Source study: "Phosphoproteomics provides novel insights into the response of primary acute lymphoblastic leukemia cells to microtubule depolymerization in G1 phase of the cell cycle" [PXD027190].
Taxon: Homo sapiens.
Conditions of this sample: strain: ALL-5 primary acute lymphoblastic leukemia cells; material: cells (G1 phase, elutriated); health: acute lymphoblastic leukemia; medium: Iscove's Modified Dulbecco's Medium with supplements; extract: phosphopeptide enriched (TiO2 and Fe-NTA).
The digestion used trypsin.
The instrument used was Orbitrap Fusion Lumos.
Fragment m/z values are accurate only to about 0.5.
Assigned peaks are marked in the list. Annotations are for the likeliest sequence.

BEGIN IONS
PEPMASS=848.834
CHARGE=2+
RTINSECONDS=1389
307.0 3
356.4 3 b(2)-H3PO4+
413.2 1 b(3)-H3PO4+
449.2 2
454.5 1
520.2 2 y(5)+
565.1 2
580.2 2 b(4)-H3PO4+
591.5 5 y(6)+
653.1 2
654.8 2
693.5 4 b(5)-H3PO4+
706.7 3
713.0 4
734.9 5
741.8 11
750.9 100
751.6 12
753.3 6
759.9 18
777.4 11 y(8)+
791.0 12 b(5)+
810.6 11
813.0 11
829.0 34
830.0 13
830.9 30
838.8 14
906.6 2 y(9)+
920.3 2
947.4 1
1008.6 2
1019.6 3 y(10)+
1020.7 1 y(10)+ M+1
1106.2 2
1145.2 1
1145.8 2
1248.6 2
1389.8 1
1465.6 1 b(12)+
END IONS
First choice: [+229.1629]-GS[+79.9663]GS[+79.9663]LEGEAAGC[+57.0215]GR (secure)
Molecular formula: C57[13C]4H104N19[15N]O30P2S; Calculated mass: 1695.6528 Da; Explained intensity: 14%; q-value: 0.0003; From protein: Rho GTPase-activating protein 30 (ARHGAP30, Q7Z6I6); Order not fixed by the main ion series: G1-S4, G7-E8, A10-C12, G13-R14